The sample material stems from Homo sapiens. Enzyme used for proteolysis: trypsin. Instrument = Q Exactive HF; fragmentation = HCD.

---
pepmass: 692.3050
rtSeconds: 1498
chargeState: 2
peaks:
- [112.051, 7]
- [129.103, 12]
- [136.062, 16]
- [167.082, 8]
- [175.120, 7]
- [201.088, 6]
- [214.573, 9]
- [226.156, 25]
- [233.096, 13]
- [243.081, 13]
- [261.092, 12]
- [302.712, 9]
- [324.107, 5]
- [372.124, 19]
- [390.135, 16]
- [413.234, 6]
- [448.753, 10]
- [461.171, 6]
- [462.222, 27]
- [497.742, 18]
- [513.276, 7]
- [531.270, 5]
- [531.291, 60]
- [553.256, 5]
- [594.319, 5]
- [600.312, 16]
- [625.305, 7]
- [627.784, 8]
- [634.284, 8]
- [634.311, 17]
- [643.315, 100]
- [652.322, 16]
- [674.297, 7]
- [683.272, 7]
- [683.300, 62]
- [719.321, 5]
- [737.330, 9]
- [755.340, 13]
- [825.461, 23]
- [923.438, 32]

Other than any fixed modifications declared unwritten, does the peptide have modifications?
Yes. Mods: phosphorylation on S7.

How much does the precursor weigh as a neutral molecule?
1382.595 Da. Working: subtract the proton mass 1.00728 from the m/z, then multiply by 2.

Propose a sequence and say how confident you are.
EMEAPKS(+79.97)PGTTR
ID confidence: secure
Next best: none found

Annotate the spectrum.
y_1+ 175.120 | y_5+ 531.291 | y_8+ 923.438 | y_8++ 462.222 | y_9++ 497.742 | y_11++ 627.784 | b_2+ 261.092 | b_3+ 390.135 | b_4+ 461.171 | y_5-H2O+ 513.276 | y_6-H3PO4+ 600.312 | y_8-H3PO4+ 825.461 | y_8-H3PO4++ 413.234 | y_9-H3PO4++ 448.753 | y_10-H2O++ 553.256 | b_2-H2O+ 243.081 | b_3-H2O+ 372.124 | b_7-H3PO4+ 755.340 | a_2+ 233.096 | p-H3PO4++ 643.315 | p-H2O++ 683.300 | int. EA 201.088 | int. PK 226.156

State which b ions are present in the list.
b2, b3 and b4.

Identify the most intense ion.
m/z 643.315 represents p-H3PO4++, namely the whole peptide after loss of phosphoric acid.

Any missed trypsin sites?
The number of missed sites is 1: after K6.

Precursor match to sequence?
Taking 692.3023 as the calculated m/z, the error equals +3.8 ppm.